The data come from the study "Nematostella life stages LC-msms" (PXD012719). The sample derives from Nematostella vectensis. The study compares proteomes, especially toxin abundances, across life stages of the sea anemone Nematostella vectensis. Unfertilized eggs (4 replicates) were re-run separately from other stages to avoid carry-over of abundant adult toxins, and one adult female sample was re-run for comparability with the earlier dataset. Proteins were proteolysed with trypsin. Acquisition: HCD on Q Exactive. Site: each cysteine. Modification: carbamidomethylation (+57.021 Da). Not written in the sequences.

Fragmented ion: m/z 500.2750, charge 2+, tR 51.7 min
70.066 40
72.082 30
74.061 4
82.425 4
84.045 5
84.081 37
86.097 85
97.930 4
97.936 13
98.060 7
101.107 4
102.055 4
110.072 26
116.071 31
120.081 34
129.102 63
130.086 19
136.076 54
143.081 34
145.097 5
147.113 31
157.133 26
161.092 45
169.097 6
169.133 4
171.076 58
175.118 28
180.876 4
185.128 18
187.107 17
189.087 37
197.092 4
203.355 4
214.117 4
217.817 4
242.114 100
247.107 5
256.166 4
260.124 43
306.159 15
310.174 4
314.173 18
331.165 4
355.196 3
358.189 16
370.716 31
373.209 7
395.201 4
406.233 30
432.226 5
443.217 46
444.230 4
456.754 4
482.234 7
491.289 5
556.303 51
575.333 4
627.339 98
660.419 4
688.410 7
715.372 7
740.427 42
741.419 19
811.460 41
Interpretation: STALALHMR (near certain)
Chemical formula: C42H74N14O12S; Precursor mass error: +2.3 ppm; Bond coverage: 8 of 8; Protein match: Glucose-6-phosphate isomerase (NEMVEDRAFT_v1g189712, A7SGU1)
Identified fragments:
70.066 40 ?
72.082 30 ?
74.061 4 imm T
82.425 4 ?
84.045 5 ?
84.081 37 ?
86.097 85 imm L/I
97.930 4 ?
97.936 13 ?
98.060 7 ?
101.107 4 ?
102.055 4 ?
110.072 26 imm H
116.071 31 ?
120.081 34 ?
129.102 63 ?
130.086 19 ?
136.076 54 ?
143.081 34 ?
145.097 5 ?
147.113 31 ?
157.133 26 int AL-CO
161.092 45 a2+
169.097 6 ?
169.133 4 ?
171.076 58 b2-H2O+
175.118 28 y1+
180.876 4 ?
185.128 18 int AL
187.107 17 ?
189.087 37 b2+
197.092 4 ?
203.355 4 ?
214.117 4 ?
217.817 4 ?
242.114 100 b3-H2O+
247.107 5 ?
256.166 4 int ALA
260.124 43 b3+
306.159 15 y2+
310.174 4 ?
314.173 18 y5++
331.165 4 ?
355.196 3 b4-H2O+
358.189 16 ?
370.716 31 y6++
373.209 7 b4+
395.201 4 ?
406.233 30 y7++
432.226 5 ?
443.217 46 y3+
444.230 4 ?
456.754 4 y8++
482.234 7 ?
491.289 5 ?
556.303 51 y4+
575.333 4 ?
627.339 98 y5+
660.419 4 ?
688.410 7 ?
715.372 7 ?
740.427 42 y6+
741.419 19 ?
811.460 41 y7+